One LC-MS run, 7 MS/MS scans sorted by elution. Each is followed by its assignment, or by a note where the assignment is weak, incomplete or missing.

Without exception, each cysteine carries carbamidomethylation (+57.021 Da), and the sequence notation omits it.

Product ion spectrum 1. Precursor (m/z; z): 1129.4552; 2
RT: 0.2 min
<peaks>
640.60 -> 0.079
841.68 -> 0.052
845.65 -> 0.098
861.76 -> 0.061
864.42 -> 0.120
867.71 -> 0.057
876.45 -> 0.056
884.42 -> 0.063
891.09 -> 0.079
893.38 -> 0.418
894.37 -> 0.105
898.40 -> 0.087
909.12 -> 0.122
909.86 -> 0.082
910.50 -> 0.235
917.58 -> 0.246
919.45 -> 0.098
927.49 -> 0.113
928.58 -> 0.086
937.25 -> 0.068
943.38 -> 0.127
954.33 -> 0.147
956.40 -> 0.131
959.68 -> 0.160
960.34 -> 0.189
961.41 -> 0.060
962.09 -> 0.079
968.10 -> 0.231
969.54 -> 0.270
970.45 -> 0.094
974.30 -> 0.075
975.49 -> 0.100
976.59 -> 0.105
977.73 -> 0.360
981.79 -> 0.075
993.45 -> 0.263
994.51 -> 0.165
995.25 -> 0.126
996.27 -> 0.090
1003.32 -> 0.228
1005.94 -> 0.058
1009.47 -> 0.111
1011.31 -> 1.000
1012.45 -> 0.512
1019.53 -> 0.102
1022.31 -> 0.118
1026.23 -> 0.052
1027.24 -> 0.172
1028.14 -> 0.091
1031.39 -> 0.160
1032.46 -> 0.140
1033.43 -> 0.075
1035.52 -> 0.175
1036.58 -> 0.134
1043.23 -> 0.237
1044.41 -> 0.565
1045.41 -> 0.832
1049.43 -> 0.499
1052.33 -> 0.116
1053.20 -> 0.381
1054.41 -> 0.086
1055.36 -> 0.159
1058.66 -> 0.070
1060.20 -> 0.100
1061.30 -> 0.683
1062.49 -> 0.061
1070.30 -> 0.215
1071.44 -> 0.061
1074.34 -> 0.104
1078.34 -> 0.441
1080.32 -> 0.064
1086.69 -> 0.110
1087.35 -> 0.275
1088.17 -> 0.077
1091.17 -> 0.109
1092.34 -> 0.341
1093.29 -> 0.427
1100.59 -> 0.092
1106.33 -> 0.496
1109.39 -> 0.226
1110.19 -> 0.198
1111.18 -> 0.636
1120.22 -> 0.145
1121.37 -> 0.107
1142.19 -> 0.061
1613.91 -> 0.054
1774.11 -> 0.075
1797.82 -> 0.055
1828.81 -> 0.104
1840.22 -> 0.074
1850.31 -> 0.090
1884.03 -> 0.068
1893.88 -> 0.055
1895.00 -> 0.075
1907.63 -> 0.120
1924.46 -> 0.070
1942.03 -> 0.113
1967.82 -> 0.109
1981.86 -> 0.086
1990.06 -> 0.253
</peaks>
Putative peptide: no peptide assigned
Precursor neutral mass: 2256.896 Da

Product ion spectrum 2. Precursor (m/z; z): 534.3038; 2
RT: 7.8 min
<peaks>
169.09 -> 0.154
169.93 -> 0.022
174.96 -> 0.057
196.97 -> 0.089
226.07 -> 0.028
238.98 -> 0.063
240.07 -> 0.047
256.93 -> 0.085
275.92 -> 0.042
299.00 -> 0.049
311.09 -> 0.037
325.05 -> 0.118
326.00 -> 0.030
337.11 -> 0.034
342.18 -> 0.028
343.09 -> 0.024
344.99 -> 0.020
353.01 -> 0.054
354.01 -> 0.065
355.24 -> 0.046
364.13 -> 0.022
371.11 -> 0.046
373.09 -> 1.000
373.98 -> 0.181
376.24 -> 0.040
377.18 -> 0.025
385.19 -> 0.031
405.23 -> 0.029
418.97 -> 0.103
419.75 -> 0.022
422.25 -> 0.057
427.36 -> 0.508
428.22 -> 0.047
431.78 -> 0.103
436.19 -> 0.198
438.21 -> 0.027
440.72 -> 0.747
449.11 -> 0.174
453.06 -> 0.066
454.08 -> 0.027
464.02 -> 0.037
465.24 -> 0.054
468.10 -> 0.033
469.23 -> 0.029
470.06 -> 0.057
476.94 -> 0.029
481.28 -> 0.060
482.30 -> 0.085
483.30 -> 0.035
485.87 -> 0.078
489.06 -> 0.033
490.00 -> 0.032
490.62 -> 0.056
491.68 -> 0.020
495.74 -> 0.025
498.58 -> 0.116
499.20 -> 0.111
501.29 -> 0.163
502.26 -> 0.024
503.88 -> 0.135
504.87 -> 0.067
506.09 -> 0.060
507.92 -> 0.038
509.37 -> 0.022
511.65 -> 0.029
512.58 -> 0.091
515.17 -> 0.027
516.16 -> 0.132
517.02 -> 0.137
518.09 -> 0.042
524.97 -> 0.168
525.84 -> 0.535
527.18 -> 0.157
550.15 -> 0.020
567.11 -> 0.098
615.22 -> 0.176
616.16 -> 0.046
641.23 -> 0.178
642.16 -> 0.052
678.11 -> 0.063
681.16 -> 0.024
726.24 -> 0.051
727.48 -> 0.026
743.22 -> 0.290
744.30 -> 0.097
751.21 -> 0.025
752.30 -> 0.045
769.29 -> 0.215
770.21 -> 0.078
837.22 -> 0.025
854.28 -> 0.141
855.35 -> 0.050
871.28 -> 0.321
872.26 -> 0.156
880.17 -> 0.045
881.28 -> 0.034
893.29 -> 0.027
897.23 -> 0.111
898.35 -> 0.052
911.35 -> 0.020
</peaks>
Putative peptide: not identified
Precursor neutral mass: 1066.593 Da

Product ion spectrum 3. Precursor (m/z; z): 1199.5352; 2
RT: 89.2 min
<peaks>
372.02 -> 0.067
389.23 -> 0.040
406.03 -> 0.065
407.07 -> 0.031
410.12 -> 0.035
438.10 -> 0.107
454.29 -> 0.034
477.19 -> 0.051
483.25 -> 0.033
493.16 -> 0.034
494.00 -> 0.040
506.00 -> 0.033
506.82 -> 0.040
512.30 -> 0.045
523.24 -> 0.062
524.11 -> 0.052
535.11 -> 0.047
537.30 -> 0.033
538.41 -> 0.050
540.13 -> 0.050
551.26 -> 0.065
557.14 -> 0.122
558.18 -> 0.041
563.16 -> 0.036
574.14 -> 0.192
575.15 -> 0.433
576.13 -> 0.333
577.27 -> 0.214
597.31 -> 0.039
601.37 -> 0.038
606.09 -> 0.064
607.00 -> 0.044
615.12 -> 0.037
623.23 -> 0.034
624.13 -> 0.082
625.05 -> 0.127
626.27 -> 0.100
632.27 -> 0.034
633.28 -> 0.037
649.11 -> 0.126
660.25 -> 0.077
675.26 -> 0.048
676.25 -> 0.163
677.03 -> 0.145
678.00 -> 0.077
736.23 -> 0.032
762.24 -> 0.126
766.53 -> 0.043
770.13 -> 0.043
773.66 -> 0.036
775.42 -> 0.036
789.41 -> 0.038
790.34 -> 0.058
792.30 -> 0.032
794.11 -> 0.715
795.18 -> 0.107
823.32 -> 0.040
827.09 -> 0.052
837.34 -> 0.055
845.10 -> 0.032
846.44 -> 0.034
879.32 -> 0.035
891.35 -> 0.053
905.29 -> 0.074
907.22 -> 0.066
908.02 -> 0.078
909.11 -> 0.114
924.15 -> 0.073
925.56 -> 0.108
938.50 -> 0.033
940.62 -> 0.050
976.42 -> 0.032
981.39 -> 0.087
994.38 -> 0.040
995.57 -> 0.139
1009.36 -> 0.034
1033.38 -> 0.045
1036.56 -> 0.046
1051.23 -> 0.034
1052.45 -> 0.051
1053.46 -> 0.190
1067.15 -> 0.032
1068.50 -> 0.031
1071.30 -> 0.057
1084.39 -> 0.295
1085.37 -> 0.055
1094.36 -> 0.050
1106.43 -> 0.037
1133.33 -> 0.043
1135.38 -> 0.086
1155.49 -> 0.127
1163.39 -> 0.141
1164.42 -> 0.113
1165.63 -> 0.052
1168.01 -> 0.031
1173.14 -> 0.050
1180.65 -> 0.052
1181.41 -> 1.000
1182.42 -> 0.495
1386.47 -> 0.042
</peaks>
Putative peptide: no confident match
Precursor neutral mass: 2397.056 Da

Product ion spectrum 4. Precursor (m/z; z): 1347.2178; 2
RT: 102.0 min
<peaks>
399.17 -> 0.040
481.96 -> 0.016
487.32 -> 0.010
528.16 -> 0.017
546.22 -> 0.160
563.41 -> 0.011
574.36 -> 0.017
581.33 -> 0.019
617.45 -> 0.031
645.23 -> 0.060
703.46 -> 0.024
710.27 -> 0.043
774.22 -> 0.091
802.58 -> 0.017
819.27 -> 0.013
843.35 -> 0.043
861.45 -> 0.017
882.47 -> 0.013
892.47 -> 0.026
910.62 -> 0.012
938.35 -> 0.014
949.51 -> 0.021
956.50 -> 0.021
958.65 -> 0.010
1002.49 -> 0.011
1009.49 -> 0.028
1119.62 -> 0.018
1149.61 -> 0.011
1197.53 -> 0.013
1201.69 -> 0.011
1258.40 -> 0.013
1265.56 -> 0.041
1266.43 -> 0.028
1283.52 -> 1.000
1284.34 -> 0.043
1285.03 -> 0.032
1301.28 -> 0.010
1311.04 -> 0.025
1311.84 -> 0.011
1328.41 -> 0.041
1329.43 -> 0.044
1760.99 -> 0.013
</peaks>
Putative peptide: unknown
Precursor neutral mass: 2692.421 Da

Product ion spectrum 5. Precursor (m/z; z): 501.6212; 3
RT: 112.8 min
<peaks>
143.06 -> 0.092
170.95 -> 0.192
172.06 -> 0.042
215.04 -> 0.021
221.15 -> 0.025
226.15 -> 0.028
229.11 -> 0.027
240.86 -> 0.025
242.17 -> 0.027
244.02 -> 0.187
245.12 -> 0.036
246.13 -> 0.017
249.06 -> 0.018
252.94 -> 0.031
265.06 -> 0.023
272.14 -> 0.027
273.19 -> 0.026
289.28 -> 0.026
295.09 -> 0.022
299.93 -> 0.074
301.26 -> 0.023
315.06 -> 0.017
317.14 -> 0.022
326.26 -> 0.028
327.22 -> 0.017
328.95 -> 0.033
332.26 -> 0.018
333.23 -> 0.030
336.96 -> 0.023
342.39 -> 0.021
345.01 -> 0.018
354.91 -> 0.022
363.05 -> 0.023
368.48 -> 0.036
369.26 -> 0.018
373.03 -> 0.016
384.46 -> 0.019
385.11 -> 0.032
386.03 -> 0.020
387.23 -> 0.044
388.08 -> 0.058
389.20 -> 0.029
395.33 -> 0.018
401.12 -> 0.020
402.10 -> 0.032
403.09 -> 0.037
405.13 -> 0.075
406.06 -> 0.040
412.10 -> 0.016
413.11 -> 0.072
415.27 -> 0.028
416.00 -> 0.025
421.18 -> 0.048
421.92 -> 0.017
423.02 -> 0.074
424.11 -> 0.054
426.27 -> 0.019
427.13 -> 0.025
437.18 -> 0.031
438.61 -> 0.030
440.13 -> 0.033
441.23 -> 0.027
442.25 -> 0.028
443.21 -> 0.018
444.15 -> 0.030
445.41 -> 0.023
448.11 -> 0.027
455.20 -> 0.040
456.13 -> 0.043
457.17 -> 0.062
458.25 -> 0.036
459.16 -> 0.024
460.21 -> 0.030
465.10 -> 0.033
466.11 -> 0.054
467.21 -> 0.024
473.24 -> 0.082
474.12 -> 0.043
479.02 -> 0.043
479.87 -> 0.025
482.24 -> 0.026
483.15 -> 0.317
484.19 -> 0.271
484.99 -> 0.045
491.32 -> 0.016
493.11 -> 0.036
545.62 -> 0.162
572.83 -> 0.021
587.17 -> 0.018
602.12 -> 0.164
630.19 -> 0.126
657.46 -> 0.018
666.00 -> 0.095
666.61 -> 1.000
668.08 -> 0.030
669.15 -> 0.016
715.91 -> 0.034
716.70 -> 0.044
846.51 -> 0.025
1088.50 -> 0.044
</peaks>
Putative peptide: AVTDSVLITVKDNK (toss-up); alternatively AVEIGSFLLGRDPK picked at isotope +1 (long shot)
Another sequence also explains some of the peaks.
Precursor neutral mass: 1501.842 Da
Assigned peaks, assuming the first: 666.61 = y12++ | 170.95 = b2 | 244.02 = a3 or y2-NH3 | 143.06 = a2 | 387.23 = b4 | 272.14 = b3

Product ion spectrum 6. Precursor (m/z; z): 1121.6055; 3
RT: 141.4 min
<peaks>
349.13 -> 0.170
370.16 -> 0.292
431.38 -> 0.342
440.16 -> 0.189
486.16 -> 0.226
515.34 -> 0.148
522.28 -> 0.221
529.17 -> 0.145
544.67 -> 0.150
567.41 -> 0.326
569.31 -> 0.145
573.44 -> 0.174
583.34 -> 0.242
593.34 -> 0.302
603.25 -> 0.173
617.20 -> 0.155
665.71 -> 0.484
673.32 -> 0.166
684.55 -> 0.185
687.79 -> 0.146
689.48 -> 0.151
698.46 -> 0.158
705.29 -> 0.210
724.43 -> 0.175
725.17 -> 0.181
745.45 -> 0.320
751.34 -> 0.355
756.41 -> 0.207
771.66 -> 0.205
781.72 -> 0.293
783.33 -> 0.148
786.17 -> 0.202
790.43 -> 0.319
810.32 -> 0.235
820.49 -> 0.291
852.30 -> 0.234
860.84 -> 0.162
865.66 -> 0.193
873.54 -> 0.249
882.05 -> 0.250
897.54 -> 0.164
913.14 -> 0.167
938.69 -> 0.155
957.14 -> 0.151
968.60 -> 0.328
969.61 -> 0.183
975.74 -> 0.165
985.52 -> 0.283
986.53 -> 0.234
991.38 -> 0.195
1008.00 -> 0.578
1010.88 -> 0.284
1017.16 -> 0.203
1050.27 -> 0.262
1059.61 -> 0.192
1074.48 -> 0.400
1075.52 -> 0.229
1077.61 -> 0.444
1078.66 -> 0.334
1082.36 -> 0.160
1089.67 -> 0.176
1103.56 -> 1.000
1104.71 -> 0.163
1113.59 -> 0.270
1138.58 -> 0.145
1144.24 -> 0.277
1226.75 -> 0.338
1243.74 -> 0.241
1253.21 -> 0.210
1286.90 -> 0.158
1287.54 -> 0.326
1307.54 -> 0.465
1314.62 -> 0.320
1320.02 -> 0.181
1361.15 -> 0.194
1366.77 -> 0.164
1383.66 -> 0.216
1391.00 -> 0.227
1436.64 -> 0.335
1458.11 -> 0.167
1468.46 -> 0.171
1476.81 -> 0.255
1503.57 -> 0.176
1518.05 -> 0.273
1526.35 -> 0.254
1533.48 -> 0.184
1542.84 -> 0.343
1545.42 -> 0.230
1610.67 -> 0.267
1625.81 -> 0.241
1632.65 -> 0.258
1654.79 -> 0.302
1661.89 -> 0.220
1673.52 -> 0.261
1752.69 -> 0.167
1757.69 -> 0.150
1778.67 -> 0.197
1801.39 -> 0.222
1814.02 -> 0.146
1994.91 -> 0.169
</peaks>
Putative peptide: none found
Precursor neutral mass: 3361.795 Da

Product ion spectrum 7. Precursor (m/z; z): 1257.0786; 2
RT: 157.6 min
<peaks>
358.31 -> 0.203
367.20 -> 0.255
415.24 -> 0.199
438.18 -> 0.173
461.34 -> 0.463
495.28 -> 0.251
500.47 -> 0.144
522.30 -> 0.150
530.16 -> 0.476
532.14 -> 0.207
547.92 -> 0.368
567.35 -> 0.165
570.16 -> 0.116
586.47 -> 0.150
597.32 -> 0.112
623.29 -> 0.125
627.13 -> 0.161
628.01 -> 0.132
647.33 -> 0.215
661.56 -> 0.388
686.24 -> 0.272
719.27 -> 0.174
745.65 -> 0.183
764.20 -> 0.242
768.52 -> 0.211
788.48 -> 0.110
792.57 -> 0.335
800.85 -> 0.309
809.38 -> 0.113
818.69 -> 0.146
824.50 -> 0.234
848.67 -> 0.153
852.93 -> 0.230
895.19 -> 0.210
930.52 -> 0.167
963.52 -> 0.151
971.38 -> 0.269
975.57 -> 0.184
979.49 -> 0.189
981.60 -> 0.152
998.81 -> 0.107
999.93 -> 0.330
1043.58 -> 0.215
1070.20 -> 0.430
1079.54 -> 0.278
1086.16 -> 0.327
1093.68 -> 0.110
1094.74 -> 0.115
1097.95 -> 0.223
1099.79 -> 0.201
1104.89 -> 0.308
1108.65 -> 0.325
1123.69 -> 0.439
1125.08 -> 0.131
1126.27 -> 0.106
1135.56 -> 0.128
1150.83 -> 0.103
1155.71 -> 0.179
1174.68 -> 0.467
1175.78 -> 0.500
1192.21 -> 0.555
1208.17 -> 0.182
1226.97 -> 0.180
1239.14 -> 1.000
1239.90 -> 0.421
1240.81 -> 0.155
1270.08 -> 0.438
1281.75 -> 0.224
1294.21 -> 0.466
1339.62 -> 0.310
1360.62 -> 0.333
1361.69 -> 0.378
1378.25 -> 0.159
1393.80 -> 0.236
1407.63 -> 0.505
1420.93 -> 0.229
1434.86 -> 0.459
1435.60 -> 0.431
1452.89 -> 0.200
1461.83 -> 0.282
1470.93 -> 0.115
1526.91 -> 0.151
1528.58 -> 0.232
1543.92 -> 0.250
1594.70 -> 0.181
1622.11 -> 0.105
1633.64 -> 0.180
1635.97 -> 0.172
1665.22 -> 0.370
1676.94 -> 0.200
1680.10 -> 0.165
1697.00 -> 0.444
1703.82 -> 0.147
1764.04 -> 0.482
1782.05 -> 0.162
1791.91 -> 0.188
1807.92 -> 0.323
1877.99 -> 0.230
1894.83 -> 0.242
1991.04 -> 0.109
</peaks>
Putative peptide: ASDESELESLLDATAYEALLEDE (toss-up)
Precursor neutral mass: 2512.143 Da
Assigned peaks: 1174.68 = b11 | 1360.62 = b13 | 1339.62 = y12 | 1461.83 = b14 | 1894.83 = y17 | 1043.58 = b10-H2O | 1452.89 = y13 | 930.52 = b9-H2O | 1782.05 = y16 | 981.60 = y8 | 963.52 = y8-H2O | 1135.56 = y10-H2O | 1991.04 = b19-H2O

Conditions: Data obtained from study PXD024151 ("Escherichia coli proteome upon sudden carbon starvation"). Organism: Escherichia coli. The study compares the proteome of Escherichia coli in exponential growth in LB with cells that were suddenly shifted to carbon-free M9 salts for 4 hours. Each condition has two biological replicates, analysed label-free. Conditions of this sample: material: cells. Protease: trypsin. Instrument and fragmentation method: LTQ Orbitrap Elite, CID. Fragments were measured at unit resolution, so match them within 0.5 m/z.